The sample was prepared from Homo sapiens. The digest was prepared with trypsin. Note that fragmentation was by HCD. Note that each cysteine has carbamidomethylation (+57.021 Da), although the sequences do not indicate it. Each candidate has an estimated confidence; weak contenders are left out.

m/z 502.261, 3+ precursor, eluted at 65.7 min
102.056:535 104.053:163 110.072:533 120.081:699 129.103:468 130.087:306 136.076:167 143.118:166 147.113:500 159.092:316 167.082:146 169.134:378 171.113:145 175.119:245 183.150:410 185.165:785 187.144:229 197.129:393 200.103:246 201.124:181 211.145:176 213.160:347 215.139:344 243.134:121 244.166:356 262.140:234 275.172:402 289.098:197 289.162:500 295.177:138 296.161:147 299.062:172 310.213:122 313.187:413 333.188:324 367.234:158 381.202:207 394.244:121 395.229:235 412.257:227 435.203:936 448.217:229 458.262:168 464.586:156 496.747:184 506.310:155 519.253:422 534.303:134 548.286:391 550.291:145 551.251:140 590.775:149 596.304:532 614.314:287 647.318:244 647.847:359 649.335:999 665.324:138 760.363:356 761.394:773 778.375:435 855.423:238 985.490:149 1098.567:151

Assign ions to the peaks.
| m/z | ion |
|---|---|
| 147.113 | y1 |
| 275.172 | y3 |
| 435.203 | y4 |
| 548.286 | y5 |
| 649.335 | y6 |
| 778.375 | y7 |
| 200.103 | b2 |
| 313.187 | b3 |
| 412.257 | b4 |
| 614.314 | b6 |
| 129.103 | y1-H2O |
| 130.087 | y1-NH3 |
| 201.124 | y2-NH3 |
| 760.363 | y7-H2O |
| 295.177 | b3-H2O |
| 296.161 | b3-NH3 |
| 394.244 | b4-H2O |
| 395.229 | b4-NH3 |
| 596.304 | b6-H2O |
| 289.098 | int. CGA |
| 102.056 | imm(E) |

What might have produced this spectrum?
- QALVSDLETICGAK	high, 99%